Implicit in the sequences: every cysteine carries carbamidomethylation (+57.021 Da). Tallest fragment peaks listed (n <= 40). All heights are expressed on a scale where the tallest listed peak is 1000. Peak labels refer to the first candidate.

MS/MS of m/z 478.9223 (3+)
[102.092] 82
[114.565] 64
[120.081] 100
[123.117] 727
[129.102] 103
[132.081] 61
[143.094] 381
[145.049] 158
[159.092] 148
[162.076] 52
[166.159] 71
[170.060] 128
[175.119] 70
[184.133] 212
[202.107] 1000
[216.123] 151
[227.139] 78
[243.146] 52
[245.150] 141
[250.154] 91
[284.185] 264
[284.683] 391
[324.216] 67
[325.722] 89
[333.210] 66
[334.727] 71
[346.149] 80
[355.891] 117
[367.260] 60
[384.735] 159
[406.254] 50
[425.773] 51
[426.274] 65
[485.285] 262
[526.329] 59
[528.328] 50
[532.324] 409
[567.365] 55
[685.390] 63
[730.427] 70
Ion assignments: [(120.081, "Imm-F"), (159.092, "Imm-W"), (175.119, "y1"), (532.324, "y4"), (730.427, "y6")]
Best match: WEFKNPTPFLR (90%)
Chemical formula: C70H99N17O16; Monoisotopic mass: 1433.7456 Da; Mass error: -0.3 ppm; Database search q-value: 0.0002; Organism: Ectocarpus siliculosus; Precursor neutral mass: 1433.745 Da; Residues whose order the peaks leave open: W1-N5, P6-T7, P8-L10

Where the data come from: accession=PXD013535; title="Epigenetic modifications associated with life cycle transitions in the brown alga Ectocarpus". The sample material stems from Ectocarpus siliculosus. Experimental condition: strain: Ec32; material: histones from isolated nuclei; extract: acid-extracted histones, SDS-PAGE gel band, protease digest. Protease used: trypsin. Run on Q Exactive HF-X, fragmented with HCD.